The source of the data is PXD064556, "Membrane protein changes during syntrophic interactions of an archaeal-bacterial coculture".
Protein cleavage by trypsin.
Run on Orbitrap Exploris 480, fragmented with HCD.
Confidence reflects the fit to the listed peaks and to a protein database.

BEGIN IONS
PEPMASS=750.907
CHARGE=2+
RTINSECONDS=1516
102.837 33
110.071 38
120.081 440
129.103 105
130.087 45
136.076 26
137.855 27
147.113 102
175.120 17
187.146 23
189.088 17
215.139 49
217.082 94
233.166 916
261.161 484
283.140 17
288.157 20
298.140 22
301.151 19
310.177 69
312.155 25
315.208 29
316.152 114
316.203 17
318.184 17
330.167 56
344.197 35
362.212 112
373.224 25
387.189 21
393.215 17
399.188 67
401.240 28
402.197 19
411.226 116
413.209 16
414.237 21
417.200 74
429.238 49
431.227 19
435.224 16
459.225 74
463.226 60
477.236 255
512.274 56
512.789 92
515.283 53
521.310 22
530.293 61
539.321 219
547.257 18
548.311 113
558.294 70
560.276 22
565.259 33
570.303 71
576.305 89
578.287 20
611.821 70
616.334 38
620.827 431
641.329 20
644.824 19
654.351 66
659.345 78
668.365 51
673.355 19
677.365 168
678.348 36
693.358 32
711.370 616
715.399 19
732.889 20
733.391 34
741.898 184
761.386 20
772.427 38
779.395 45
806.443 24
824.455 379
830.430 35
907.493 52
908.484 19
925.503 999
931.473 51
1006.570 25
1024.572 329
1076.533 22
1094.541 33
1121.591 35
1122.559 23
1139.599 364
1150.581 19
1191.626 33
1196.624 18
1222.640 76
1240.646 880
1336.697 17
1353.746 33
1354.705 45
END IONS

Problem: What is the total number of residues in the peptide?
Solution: 13 amino acid residues.

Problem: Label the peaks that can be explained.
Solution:
y(1) 147.113
y(2) 310.177
y(3) 411.226
y(4) 539.321
y(5) 654.351
y(6) 711.370
y(7) 824.455
y(8) 925.503
y(9) 1024.572
y(9)^2+ 512.789
y(10) 1139.599
y(10)^2+ 570.303
y(11) 1240.646
y(11)^2+ 620.827
y(12)^2+ 677.365
b(2) 261.161
b(3) 362.212
b(4) 477.236
b(5) 576.305
b(11) 1191.626
b(12) 1354.705
y(1)-H2O 129.103
y(1)-NH3 130.087
y(3)-H2O 393.215
y(4)-H2O 521.310
y(6)-H2O 693.358
y(7)-H2O 806.443
y(8)-H2O 907.493
y(8)-NH3 908.484
y(9)-H2O 1006.570
y(10)-H2O 1121.591
y(11)-H2O 1222.640
y(11)-H2O^2+ 611.821
y(12)-H2O^2+ 668.365
b(3)-H2O 344.197
b(4)-H2O 459.225
b(5)-H2O 558.294
b(6)-H2O 659.345
b(7)-H2O 772.427
a(2) 233.166
a(5) 548.311
parent-H2O^2+ 741.898
int. LT-CO 187.146
int. TD-CO 189.088
int. LT 215.139
int. TD 217.082
int. TDV-H2O 298.140
int. GDK 301.151
int. LTD-H2O 312.155
int. TDV 316.152
int. LTD 330.167
int. TIGD 387.189
int. GDKT 402.197
int. IGDK 414.237
int. TDVT 417.200
int. LTDV 429.238
Imm-F 120.081
Imm-Y 136.076

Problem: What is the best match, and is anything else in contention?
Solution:
#1 FLTDVTIGDKTYK (confidence 0.99)

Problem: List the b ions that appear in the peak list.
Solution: b2, b3, b4, b5, b11 and b12.

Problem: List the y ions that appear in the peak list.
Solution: y1, y2, y3, y4, y5, y6, y7, y8, y9, y10, y11 and y12.

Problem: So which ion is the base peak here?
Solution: m/z 925.503 is due to y(8), that is, the last 8 residues (TIGDKTYK), charge 1+.

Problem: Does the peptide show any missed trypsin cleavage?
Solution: Missed after K10; count 1.